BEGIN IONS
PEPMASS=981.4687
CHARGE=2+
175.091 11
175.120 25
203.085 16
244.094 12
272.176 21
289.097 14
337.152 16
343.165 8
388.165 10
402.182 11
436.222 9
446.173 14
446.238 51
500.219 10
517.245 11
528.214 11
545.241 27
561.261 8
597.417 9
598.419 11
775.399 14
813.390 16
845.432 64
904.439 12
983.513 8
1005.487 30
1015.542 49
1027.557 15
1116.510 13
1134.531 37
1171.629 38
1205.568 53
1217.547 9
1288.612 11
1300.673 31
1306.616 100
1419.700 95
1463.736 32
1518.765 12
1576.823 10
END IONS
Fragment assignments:
- 175.120: y1
Top hit: DLTDNVNSMANNLTGQVR
Assignment confidence: 60%
Alternative assignments: none close

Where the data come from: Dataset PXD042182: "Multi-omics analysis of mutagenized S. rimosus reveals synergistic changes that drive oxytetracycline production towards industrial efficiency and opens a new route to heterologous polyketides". The biological material was derived from Streptomyces rimosus subsp. rimosus. Experimental condition: material: cells. Digestion was done with trypsin. Acquired on Q Exactive HF. Note that fragments of known charge are reported as if singly charged.